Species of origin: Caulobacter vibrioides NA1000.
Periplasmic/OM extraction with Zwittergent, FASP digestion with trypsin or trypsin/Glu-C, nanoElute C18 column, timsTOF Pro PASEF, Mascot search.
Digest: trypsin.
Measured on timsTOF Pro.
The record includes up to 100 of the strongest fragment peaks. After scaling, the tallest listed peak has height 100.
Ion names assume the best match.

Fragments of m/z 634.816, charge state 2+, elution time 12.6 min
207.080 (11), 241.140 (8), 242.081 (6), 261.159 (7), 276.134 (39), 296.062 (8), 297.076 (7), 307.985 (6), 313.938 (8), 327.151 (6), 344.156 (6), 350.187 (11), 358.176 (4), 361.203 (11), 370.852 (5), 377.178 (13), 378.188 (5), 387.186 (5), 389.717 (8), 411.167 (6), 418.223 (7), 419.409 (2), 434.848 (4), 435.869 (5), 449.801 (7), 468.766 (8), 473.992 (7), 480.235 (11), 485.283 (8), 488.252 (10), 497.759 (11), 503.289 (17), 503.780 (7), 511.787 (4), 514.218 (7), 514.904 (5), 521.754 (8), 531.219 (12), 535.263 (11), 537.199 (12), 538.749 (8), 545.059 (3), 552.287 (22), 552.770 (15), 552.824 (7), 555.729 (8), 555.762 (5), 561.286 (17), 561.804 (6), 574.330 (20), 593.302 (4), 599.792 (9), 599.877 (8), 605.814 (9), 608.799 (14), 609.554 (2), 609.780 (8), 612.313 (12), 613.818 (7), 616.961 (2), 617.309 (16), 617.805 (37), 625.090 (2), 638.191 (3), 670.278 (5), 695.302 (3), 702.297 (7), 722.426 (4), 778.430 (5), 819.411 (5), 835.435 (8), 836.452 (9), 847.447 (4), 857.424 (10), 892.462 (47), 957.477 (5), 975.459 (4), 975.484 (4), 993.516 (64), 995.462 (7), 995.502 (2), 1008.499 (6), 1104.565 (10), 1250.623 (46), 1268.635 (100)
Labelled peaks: y2 (261.159); y4 (503.289); y5 (574.330); y6++ (361.203); y7 (778.430); y7++ (389.717); y8 (835.435); y8++ (418.223); y9 (892.462); y10 (993.516); y11++ (561.286); b2 (276.134); b3 (377.178); b7 (695.302); b10 (1008.499); y4-H2O (485.283); y10-H2O (975.484); y10-H2O++ (488.252); y11-NH3 (1104.565); y11-H2O++ (552.287); b6-NH3 (531.219); b11-H2O++ (552.770); parent (1268.635); internal QTGG (344.156)
Likeliest peptide: FQTGGGFAGK[Carbamidomethyl]NK 0.40